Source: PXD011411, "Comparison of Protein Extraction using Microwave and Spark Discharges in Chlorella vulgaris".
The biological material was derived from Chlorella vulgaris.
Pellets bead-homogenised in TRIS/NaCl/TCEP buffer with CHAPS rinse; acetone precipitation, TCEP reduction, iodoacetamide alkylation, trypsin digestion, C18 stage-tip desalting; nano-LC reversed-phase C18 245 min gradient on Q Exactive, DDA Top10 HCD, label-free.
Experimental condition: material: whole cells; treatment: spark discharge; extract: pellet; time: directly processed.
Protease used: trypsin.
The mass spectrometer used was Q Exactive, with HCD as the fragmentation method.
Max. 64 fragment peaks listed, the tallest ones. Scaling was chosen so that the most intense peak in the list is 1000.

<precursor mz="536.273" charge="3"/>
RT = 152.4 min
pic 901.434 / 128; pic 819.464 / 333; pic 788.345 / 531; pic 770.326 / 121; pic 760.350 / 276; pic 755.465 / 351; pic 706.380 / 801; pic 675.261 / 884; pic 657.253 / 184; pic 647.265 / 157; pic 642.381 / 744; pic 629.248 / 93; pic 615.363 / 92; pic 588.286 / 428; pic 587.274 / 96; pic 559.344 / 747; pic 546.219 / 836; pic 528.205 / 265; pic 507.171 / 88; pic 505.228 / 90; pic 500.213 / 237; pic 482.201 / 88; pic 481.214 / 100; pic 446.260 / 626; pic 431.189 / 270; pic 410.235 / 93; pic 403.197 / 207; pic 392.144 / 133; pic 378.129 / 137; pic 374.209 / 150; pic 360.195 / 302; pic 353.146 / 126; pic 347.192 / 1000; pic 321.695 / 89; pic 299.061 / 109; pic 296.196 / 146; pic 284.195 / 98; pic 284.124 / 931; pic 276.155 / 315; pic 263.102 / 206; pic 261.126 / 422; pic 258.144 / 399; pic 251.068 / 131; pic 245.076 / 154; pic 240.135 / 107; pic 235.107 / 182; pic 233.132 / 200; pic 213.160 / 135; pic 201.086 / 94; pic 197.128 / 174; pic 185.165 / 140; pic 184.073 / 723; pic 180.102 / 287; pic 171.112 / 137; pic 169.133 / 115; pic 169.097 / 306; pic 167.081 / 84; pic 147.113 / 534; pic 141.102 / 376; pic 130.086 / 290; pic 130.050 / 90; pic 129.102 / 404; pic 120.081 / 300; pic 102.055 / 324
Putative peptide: PADFDELLM[Oxidation]LVAEK
ID confidence: 0.99
PTMs: oxidation on M9
Elemental formula: C72H115N15O24S
Theoretical neutral mass: 1605.7960 Da
Share of listed intensity explained: 82%
Cleavages seen: 12 of 13
From protein: Uncharacterized protein (D9Q98_006104, A0A9D4TWX3)
Organism: Chlorella vulgaris
Measured neutral mass: 1605.797 Da
Order taken from the database: P1-A2
Assignments:
pic 901.434 / 128 b8+; pic 819.464 / 333 y7+; pic 788.345 / 531 b7+; pic 770.326 / 121 unknown; pic 760.350 / 276 a7+; pic 755.465 / 351 y7-CH4SO+; pic 706.380 / 801 y6+; pic 675.261 / 884 b6+; pic 657.253 / 184 b6-H2O+; pic 647.265 / 157 a6+; pic 642.381 / 744 y6-CH4SO+; pic 629.248 / 93 unknown; pic 615.363 / 92 unknown; pic 588.286 / 428 unknown; pic 587.274 / 96 unknown; pic 559.344 / 747 y5+; pic 546.219 / 836 b5+; pic 528.205 / 265 b5-H2O+; pic 507.171 / 88 DFDE internal; pic 505.228 / 90 FDEL internal; pic 500.213 / 237 unknown; pic 482.201 / 88 unknown; pic 481.214 / 100 unknown; pic 446.260 / 626 y4+; pic 431.189 / 270 b4+; pic 410.235 / 93 y7++; pic 403.197 / 207 a4+; pic 392.144 / 133 FDE internal; pic 378.129 / 137 DFD internal; pic 374.209 / 150 LLM[Oxidation] internal; pic 360.195 / 302 M[Oxidation]LV internal; pic 353.146 / 126 unknown; pic 347.192 / 1000 y3+; pic 321.695 / 89 unknown; pic 299.061 / 109 unknown; pic 296.196 / 146 unknown; pic 284.195 / 98 LVA internal; pic 284.124 / 931 b3+; pic 276.155 / 315 y2+; pic 263.102 / 206 DF internal; pic 261.126 / 422 LM[Oxidation] internal; pic 258.144 / 399 y2-H2O+; pic 251.068 / 131 unknown; pic 245.076 / 154 DE internal; pic 240.135 / 107 unknown; pic 235.107 / 182 DF-CO internal; pic 233.132 / 200 LM[Oxidation]-CO internal; pic 213.160 / 135 LV internal; pic 201.086 / 94 AE internal; pic 197.128 / 174 unknown; pic 185.165 / 140 LV-CO internal; pic 184.073 / 723 unknown; pic 180.102 / 287 unknown; pic 171.112 / 137 VA internal; pic 169.133 / 115 unknown; pic 169.097 / 306 b2+; pic 167.081 / 84 unknown; pic 147.113 / 534 y1+; pic 141.102 / 376 a2+; pic 130.086 / 290 y1-NH3+; pic 130.050 / 90 unknown; pic 129.102 / 404 y1-H2O+; pic 120.081 / 300 immonium F; pic 102.055 / 324 immonium E